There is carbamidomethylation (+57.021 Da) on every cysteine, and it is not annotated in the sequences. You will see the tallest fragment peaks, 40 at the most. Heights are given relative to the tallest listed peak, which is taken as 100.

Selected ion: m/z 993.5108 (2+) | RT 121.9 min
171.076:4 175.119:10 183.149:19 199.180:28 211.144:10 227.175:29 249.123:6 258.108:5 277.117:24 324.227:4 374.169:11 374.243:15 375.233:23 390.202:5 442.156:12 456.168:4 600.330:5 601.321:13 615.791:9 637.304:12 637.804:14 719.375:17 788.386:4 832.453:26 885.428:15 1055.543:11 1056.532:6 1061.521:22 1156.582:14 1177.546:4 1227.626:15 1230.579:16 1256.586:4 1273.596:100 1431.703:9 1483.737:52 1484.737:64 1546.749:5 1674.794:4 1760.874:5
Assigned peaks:
m/z 175.119: y1
m/z 375.233: y3
m/z 832.453: y8
m/z 1061.521: y10
m/z 1273.596: y12
m/z 637.304: y12(2+)
m/z 1483.737: y14
m/z 227.175: b2
m/z 374.243: b3
m/z 199.180: a2
m/z 183.149: int. PI-CO
m/z 211.144: int. PI
m/z 249.123: int. FE-CO
m/z 277.117: int. FE
m/z 374.169: int. FEP
m/z 390.202: int. IFE
m/z 442.156: int. PDND
m/z 637.804: y12(2+) iso1
m/z 1484.737: y14 iso1
Top candidate: LIFEPIPDNDLGTADSLR
Chance of being right: 99%
Modified residues: none
Mass error: -1.8 ppm
Matched intensity: 73%
Cleavages seen: 8 of 17
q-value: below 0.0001
Organism: Mytilus edulis
Order not shown by the fragments: P5-I6, P7-D8, N9-D10, L11-D15, S16-L17

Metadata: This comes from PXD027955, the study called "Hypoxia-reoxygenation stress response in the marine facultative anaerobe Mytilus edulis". The sample was taken from Mytilus edulis. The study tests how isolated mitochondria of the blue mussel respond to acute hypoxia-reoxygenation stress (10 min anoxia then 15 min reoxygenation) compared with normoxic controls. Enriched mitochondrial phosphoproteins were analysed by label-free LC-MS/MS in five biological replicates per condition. Recorded for this sample: material: digestive gland mitochondria; extract: phosphoprotein enrichment; treatment: normoxic control. Enzyme used for proteolysis: trypsin. Instrument for these spectra: Q Exactive.